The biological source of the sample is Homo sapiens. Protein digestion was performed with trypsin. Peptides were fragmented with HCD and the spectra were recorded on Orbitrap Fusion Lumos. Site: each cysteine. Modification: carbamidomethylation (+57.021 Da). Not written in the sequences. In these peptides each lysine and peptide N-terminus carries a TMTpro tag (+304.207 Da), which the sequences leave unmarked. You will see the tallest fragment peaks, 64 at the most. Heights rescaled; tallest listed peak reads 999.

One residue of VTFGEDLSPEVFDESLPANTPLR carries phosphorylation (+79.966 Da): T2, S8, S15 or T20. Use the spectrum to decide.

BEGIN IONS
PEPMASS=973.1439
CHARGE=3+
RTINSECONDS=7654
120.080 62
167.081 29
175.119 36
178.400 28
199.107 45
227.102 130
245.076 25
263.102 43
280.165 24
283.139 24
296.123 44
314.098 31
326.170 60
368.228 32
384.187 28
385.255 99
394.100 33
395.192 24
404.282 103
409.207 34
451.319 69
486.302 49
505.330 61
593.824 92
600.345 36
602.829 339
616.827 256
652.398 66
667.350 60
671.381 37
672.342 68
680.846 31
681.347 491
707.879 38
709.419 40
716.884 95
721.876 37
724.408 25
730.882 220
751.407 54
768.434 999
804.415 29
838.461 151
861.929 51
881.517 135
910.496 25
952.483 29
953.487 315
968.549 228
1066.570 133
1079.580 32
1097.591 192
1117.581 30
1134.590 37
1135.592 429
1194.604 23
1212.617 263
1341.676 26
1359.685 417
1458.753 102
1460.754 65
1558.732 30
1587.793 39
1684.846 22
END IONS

Site assignment: S8 (VTFGEDLS(+79.97)PEVFDESLPANTPLR). A modification at S8 accounts for b5 at 838.461, b6 at 953.487 and b7 at 1066.570, whereas one at T2 does not. There is a fit between y9 at 968.549, y11 at 1212.617 and y12 at 1359.685 and S8, and none between y9 at 968.549, y11 at 1212.617 and y12 at 1359.685 and S15. The ions y7 at 768.434, y11 at 1212.617 and y12 at 1359.685 fit S8 and not T20.

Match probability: 99%
Fragment assignments: 175.119 = y1, 385.255 = y3, 486.302 = y4, 600.345 = y5, 671.381 = y6, 768.434 = y7, 881.517 = y8, 968.549 = y9, 1097.591 = y10, 1212.617 = y11, 1359.685 = y12, 1458.753 = y13, 1587.793 = y14, 1684.846 = y15, 404.282 = b1, 505.330 = b2, 652.398 = b3, 709.419 = b4, 838.461 = b5, 953.487 = b6, 1066.570 = b7, 1558.732 = b11, 368.228 = y3-NH3, 751.407 = y7-NH3, 1079.580 = y10-H2O, 1194.604 = y11-H2O, 1341.676 = y12-H2O, 1135.592 = b8-H3PO4, 1460.754 = b11-H3PO4, 199.107 = int(TP), 227.102 = int(PE), 245.076 = int(ED), 263.102 = int(FD), 283.139 = int(PAN), 326.170 = int(PEV), 384.187 = int(PANT), 394.100 = int(S(+79.97)PE), 120.080 = immonium F